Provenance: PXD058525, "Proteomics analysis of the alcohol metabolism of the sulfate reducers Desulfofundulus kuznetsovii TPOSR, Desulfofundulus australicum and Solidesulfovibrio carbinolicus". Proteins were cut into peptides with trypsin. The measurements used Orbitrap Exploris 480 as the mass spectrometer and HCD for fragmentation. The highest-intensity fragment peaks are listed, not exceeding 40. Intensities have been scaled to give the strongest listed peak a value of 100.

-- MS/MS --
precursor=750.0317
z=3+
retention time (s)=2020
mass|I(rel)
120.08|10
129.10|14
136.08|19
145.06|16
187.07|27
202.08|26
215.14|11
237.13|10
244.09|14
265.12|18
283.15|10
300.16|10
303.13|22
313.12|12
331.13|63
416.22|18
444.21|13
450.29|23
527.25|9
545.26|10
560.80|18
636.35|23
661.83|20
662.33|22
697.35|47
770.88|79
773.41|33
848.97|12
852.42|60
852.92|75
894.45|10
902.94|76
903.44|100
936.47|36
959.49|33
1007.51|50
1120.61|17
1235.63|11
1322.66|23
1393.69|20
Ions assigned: 450.29 = y3 +KFR, 636.35 = y5 +AD, 773.41 = y6 +H, 936.47 = y7 +Y, 1007.51 = y8 +A, 1120.61 = y9 +I, 560.80 = y9²⁺, 1235.63 = y10 +D, 1322.66 = y11 +S, 661.83 = y11²⁺, 1393.69 = y12 +A, 697.35 = y12²⁺, 770.88 = y13²⁺ +F, 852.42 = y14²⁺ +Y, 902.94 = y15²⁺ +T, 959.49 = y16²⁺ +L, 145.06 = b2 +SG, 202.08 = b3 +G, 331.13 = b4 +E, 444.21 = b5 +L, 545.26 = b6 +T, 313.12 = b4-H2O, 527.25 = b6-H2O, 303.13 = a4, 416.22 = a5, 187.07 = GE internal, 215.14 = LT internal, 237.13 = TY-CO internal, 244.09 = GGE internal, 265.12 = TY internal, 300.16 = GEL internal, 120.08 = immonium F, 136.08 = immonium Y, 662.33 = y11²⁺ 13C, 852.92 = y14²⁺ 13C, 903.44 = y15²⁺ 13C
Plausible peptides: {"SGGELTYFASDIAYHADKFR": "99%"}
Formula: C102H146N26O32
Backbone bonds with an ion: 15 of 19
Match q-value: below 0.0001
Protein match: Arginine--tRNA ligase (argS, A0A4P6HNX3)
Location: 302-321
Neutral mass: 2247.073 Da